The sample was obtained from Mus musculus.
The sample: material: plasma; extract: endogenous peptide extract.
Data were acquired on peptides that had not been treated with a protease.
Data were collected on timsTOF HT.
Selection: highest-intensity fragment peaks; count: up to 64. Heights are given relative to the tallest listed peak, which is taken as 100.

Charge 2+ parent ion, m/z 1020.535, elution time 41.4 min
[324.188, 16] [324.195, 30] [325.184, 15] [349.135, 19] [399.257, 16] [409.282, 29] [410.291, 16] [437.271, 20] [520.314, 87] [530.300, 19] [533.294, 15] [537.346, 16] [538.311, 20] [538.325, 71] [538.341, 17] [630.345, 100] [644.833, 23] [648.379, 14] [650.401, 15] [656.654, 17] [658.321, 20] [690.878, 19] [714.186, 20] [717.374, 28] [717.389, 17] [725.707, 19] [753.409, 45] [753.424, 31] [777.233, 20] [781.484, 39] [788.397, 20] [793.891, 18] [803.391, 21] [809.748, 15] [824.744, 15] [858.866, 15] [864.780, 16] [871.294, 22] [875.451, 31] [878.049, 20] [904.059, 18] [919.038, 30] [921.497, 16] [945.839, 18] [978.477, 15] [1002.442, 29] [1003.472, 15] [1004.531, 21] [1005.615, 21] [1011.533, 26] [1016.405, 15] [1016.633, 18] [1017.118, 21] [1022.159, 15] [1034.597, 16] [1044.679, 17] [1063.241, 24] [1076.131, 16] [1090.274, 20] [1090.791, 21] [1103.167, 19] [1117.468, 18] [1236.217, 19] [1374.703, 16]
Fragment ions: 630.345 is y6, 520.314 is b5-H2O, 538.325 is b5, 753.409 is b7, 875.451 is y9, 324.195 is b3, 409.282 is a4, 717.374 is y7, 1011.533 is precursor-H2O++, 437.271 is b4, 793.891 is y16-NH3++, 1374.703 is y14, 921.497 is b9, 1034.597 is b10, 533.294 is y5, 648.379 is b6-H2O
Matches:
1) (pyro)-QIVLTQSPAIMSASPGEKVT, uncertain, 50%
2) (pyro)-QIVLTQSPALMSASPGEKVT, uncertain, 50%
Neutral mass: 2039.055 Da